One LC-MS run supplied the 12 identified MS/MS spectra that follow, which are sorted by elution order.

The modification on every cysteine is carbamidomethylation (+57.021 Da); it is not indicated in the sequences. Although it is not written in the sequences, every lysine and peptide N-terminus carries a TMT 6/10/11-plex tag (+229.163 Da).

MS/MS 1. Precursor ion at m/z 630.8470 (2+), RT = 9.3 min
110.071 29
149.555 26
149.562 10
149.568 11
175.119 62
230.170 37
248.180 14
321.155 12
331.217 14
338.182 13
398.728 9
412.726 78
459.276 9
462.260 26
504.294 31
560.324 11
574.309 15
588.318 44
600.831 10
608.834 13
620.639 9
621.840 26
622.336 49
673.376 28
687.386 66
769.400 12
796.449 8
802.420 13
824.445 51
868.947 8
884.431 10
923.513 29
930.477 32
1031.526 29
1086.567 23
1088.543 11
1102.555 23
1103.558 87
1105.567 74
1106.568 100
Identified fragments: 175.12 [y1 +R] | 338.18 [y2 +Y] | 574.31 [y4 +HV] | 673.38 [y5 +V] | 802.42 [y6 +E] | 930.48 [y7 +Q] | 331.22 [b1 +T] | 459.28 [b2 +Q] | 588.32 [b3 +E] | 687.39 [b4 +V] | 824.45 [b5 +H] | 412.73 [b5^2+] | 923.51 [b6 +V] | 462.26 [b6^2+] | 1086.57 [b7 +Y] | 321.16 [y2-17] | 560.32 [a3] | 796.45 [a5] | 621.84 [prec-18^2+] | 622.34 [prec-17^2+] | 110.07 [immonium H] | 230.17 [intact tag]
Interpretation: TQEVHVYR
Certainty: confident
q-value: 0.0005
Taxon: Chaetomium thermophilum
Measured neutral mass: 1259.679 Da

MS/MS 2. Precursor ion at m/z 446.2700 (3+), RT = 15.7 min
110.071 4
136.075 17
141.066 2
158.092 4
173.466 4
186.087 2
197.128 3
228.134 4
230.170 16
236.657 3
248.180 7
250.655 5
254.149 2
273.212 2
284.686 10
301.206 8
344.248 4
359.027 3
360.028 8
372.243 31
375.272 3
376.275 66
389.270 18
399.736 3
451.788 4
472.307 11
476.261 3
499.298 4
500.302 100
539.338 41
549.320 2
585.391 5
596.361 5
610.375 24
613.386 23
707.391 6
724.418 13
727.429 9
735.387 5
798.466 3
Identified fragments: 376.28 [y1 +K] | 539.34 [y2 +Y] | 610.38 [y3 +A] | 724.42 [y4 +N] | 301.21 [b1 +A] | 372.24 [b2 +A] | 500.30 [b3 +Q] | 613.39 [b4 +I] | 727.43 [b5 +N] | 798.47 [b6 +A] | 707.39 [y4-17] | 596.36 [b4-17] | 273.21 [a1] | 344.25 [a2] | 472.31 [a3] | 585.39 [a4] | 158.09 [NA-28 internal] | 186.09 [NA internal] | 228.13 [IN internal] | 136.08 [immonium Y] | 230.17 [intact tag]
Interpretation: AAQINAYK
Certainty: confident
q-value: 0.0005
Taxon: Chaetomium thermophilum
Measured neutral mass: 1335.788 Da

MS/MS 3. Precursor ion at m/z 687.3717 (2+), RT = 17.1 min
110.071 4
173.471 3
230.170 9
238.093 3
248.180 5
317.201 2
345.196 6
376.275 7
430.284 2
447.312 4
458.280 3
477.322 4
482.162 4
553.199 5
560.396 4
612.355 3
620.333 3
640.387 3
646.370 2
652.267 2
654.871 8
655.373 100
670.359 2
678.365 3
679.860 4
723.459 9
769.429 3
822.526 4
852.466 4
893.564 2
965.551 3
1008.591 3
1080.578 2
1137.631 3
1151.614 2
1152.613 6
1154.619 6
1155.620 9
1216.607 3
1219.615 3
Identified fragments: 376.28 [y1 +K] | 477.32 [y2 +T] | 640.39 [y3 +Y] | 769.43 [y4 +E] | 345.20 [b1 +D] | 458.28 [b2 +L] | 852.47 [y5-64] | 965.55 [y6-64] | 670.36 [b4-64] | 317.20 [a1] | 430.28 [a2] | 655.37 [prec-64^2+] | 678.37 [prec-18^2+] | 230.17 [intact tag]
Interpretation: DLM[Oxidation]EYTK
Certainty: fairly confident
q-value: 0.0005
Taxon: Chaetomium thermophilum
Measured neutral mass: 1372.729 Da

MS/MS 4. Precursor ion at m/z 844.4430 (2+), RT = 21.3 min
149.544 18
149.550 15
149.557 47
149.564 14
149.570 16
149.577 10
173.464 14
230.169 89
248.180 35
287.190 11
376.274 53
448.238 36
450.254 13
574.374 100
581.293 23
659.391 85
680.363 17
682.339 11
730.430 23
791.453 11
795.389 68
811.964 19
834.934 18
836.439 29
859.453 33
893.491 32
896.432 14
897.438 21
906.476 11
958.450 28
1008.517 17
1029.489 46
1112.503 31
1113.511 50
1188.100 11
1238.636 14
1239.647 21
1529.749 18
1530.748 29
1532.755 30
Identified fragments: 376.27 [y1 +K] | 659.39 [y4 +PGE] | 730.43 [y5 +A] | 893.49 [y6 +Y] | 1008.52 [y7 +D] | 1238.64 [y9 +MV] | 287.19 [b1 +G] | 450.25 [b2 +Y] | 581.29 [b3 +M] | 680.36 [b4 +V] | 795.39 [b5 +D] | 958.45 [b6 +Y] | 1029.49 [b7 +A] | 230.17 [intact tag]
Interpretation: GYMVDYAPGEK
Certainty: confident
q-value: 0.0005
Taxon: Chaetomium thermophilum
Measured neutral mass: 1686.871 Da

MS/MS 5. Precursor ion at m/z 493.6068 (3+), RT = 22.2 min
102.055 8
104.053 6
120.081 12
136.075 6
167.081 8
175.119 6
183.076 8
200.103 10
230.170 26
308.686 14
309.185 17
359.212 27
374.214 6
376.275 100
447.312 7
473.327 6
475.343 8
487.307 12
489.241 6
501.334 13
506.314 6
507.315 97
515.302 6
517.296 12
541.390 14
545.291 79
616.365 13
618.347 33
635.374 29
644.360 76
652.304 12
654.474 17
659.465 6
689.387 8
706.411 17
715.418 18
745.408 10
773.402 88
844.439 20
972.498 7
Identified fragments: 376.28 [y1 +K] | 507.32 [y2 +M] | 635.37 [y3 +Q] | 706.41 [y4 +A] | 359.21 [b1 +E] | 545.29 [b2 +W] | 644.36 [b3 +V] | 773.40 [b4 +E] | 844.44 [b5 +A] | 972.50 [b6 +Q] | 618.35 [y3-17] | 689.39 [y4-17] | 517.30 [a2] | 616.37 [a3] | 745.41 [a4] | 200.10 [AQ internal] | 102.06 [immonium E] | 104.05 [immonium M] | 230.17 [intact tag]
Interpretation: EWVEAQMK
Certainty: confident
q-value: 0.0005
Taxon: Chaetomium thermophilum
Measured neutral mass: 1477.799 Da

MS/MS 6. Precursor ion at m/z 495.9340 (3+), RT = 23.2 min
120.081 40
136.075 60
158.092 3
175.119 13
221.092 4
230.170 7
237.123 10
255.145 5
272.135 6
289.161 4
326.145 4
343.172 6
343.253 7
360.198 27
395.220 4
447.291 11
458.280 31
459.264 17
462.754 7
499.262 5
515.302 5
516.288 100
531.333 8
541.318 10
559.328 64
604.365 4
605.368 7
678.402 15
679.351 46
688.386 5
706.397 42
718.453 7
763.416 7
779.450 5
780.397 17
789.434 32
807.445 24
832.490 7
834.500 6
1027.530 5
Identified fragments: 175.12 [y1 +R] | 289.16 [y2 +N] | 360.20 [y3 +A] | 459.26 [y4 +V] | 516.29 [y5 +G] | 679.35 [y6 +Y] | 780.40 [y7 +T] | 343.25 [b1 +I] | 458.28 [b2 +D] | 559.33 [b3 +T] | 706.40 [b4 +F] | 807.45 [b5 +T] | 1027.53 [b7 +YG] | 158.09 [y1-17] | 272.14 [y2-17] | 343.17 [y3-17] | 499.26 [y5-17] | 541.32 [b3-18] | 688.39 [b4-18] | 789.43 [b5-18] | 531.33 [a3] | 678.40 [a4] | 779.45 [a5] | 221.09 [YG internal] | 120.08 [immonium F] | 136.08 [immonium Y] | 230.17 [intact tag]
Interpretation: IDTFTYGVANR
Certainty: confident
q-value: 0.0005
Taxon: Chaetomium thermophilum
Measured neutral mass: 1484.780 Da

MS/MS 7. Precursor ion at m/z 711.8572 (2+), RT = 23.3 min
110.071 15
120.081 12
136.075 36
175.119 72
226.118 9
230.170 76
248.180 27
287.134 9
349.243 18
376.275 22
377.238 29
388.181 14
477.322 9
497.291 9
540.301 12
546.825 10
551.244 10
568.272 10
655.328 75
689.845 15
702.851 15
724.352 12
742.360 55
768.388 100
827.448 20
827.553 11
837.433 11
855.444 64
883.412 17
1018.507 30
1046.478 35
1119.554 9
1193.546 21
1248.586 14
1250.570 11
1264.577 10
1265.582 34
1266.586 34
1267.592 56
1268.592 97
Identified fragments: 175.12 [y1 +R] | 568.27 [y4 +YTE] | 768.39 [y6 +SI] | 883.41 [y7 +D] | 1046.48 [y8 +Y] | 377.24 [b1 +F] | 540.30 [b2 +Y] | 655.33 [b3 +D] | 742.36 [b4 +S] | 855.44 [b5 +I] | 1018.51 [b6 +Y] | 1119.55 [b7 +T] | 1248.59 [b8 +E] | 287.13 [y2-17] | 388.18 [y3-17] | 551.24 [y4-17] | 724.35 [b4-18] | 837.43 [b5-18] | 349.24 [a1] | 827.45 [a5] | 702.85 [prec-18^2+] | 120.08 [immonium F] | 136.08 [immonium Y] | 230.17 [intact tag]
Interpretation: FYDSIYTER
Certainty: confident
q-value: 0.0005
Taxon: Chaetomium thermophilum
Measured neutral mass: 1421.700 Da

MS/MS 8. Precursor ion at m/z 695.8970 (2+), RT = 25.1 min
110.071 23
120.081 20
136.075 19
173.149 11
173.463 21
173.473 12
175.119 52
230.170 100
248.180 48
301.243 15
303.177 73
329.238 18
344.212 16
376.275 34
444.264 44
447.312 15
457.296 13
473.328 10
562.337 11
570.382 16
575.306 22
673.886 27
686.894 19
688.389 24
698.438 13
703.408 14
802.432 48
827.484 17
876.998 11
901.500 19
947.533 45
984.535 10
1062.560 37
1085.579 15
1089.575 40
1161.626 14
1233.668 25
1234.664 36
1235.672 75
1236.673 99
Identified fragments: 175.12 [y1 +R] | 703.41 [y6] | 947.53 [y8 +MI] | 1062.56 [y9 +D] | 329.24 [b1 +V] | 444.26 [b2 +D] | 575.31 [b3 +M] | 688.39 [b4 +I] | 802.43 [b5 +N] | 901.50 [b6 +V] | 984.54 [b7-18] | 1085.58 [b8-18] | 301.24 [a1] | 686.89 [prec-18^2+] | 230.17 [intact tag]
Interpretation: VDMINVTTIR
Certainty: confident
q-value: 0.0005
Taxon: Chaetomium thermophilum
Measured neutral mass: 1389.779 Da

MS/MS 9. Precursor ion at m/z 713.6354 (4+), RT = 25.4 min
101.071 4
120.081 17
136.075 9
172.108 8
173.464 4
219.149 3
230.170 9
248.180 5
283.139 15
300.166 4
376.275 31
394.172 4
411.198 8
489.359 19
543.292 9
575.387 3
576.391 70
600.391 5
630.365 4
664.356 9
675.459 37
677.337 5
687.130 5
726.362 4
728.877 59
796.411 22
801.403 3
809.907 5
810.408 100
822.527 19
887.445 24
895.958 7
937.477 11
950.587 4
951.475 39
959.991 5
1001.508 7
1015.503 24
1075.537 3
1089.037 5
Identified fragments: 376.28 [y1 +K] | 489.36 [y2 +L] | 576.39 [y3 +S] | 675.46 [y4 +V] | 822.53 [y5 +F] | 950.59 [y6 +Q] | 630.37 [b4] | 543.29 [b8^2+] | 664.36 [b10^2+ +LE] | 728.88 [b11^2+ +E] | 810.41 [b12^2+ +Y] | 887.45 [b14^2+ +PG] | 951.48 [b15^2+ +Q] | 1015.50 [b16^2+ +Q] | 1089.04 [b17^2+ +F] | 801.40 [b12-18^2+] | 283.14 [PGQ internal] | 411.20 [PGQQ internal] | 101.07 [immonium Q] | 120.08 [immonium F] | 136.08 [immonium Y] | 230.17 [intact tag]
Interpretation: ATVESRPDLEEYPGQQFVSLK
Certainty: confident
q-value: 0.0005
Taxon: Chaetomium thermophilum
Measured neutral mass: 2850.512 Da

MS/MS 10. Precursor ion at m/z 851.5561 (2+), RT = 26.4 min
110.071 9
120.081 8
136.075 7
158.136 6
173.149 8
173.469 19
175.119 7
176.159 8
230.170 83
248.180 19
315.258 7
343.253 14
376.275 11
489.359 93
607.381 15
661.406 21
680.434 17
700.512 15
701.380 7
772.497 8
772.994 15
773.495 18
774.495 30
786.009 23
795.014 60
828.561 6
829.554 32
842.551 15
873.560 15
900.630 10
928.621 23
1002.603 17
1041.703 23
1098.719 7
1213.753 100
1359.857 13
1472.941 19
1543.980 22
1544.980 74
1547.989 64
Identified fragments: 489.36 [y2 +KL] | 661.41 [y4 +GD] | 774.50 [y5 +L] | 873.56 [y6 +V] | 1002.60 [y7 +E] | 1359.86 [y8 +K] | 680.43 [y8^2+] | 343.25 [b1 +L] | 700.51 [b2 +K] | 829.55 [b3 +E] | 928.62 [b4 +V] | 1041.70 [b5 +L] | 1098.72 [b6 +G] | 1213.75 [b7 +D] | 607.38 [b7^2+] | 786.01 [b8^2+ +K] | 315.26 [a1] | 900.63 [a4] | 842.55 [prec-18^2+] | 230.17 [intact tag]
Interpretation: LKEVLGDKL
Certainty: confident
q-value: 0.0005
Taxon: Chaetomium thermophilum
Measured neutral mass: 1701.098 Da

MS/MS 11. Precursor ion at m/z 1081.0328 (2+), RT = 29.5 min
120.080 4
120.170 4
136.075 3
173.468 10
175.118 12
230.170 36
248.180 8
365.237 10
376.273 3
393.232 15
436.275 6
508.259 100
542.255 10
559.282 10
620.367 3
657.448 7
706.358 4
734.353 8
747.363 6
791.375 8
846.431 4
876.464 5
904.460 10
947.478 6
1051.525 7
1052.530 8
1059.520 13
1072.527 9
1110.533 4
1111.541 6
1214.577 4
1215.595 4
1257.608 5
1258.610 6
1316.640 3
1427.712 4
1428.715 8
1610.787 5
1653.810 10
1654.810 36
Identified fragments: 175.12 [y1 +R] | 559.28 [y5] | 747.36 [y7 +ST] | 846.43 [y8 +V] | 947.48 [y9 +T] | 1110.53 [y10 +Y] | 1257.61 [y11 +F] | 1427.71 [y13 +GL] | 1653.81 [y15 +PE] | 393.23 [b1 +Y] | 508.26 [b2 +D] | 734.35 [b4 +PE] | 791.38 [b5 +G] | 904.46 [b6 +L] | 1051.53 [b7 +F] | 542.26 [y5-17] | 365.24 [a1] | 706.36 [a4] | 876.46 [a6] | 1072.53 [prec-17^2+] | 120.08 [immonium F] | 136.08 [immonium Y] | 230.17 [intact tag] | 1052.53 [b7 M+1] | 1111.54 [y10 M+1] | 1258.61 [y11 M+1]
Interpretation: YDPEGLFYTVSTPGTER
Certainty: confident
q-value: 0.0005
Taxon: Chaetomium thermophilum
Measured neutral mass: 2160.051 Da

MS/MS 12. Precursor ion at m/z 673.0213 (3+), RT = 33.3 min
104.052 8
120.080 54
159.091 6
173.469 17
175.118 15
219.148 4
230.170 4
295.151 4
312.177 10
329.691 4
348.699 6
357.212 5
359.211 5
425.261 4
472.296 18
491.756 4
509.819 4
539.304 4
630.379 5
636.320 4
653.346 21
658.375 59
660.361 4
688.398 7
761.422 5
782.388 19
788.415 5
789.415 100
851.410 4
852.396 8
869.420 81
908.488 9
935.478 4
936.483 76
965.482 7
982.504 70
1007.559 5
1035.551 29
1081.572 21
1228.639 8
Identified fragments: 175.12 [y1 +R] | 312.18 [y2 +H] | 425.26 [y3 +I] | 539.30 [y4 +N] | 653.35 [y5 +N] | 782.39 [y6 +E] | 869.42 [y7 +S] | 982.50 [y8 +L] | 491.76 [y8^2+] | 1081.57 [y9 +V] | 1228.64 [y10 +F] | 359.21 [b1 +E] | 472.30 [b2 +L] | 658.38 [b3 +W] | 789.42 [b4 +M] | 936.48 [b5 +F] | 1035.55 [b6 +V] | 295.15 [y2-17] | 636.32 [y5-17] | 851.41 [y7-18] | 852.40 [y7-17] | 965.48 [y8-17] | 630.38 [a3] | 761.42 [a4] | 908.49 [a5] | 1007.56 [a6] | 104.05 [immonium M] | 120.08 [immonium F] | 159.09 [immonium W] | 230.17 [intact tag]
Interpretation: ELWMFVLSENNIHR
Certainty: confident
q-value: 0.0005
Taxon: Chaetomium thermophilum
Measured neutral mass: 2016.042 Da

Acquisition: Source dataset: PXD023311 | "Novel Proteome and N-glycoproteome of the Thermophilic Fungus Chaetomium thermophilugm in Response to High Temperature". The sample was sourced from Thermochaetoides thermophila. The sample: strain: CGMCC 3.17990; material: mycelium; medium: CCM medium; time: 3 days growth; temperature: 30, 50 and 55 °C mixed in one TMT set; fraction: 16. The enzyme used for digestion was trypsin. Fragmentation by HCD; spectra measured on Q Exactive Plus.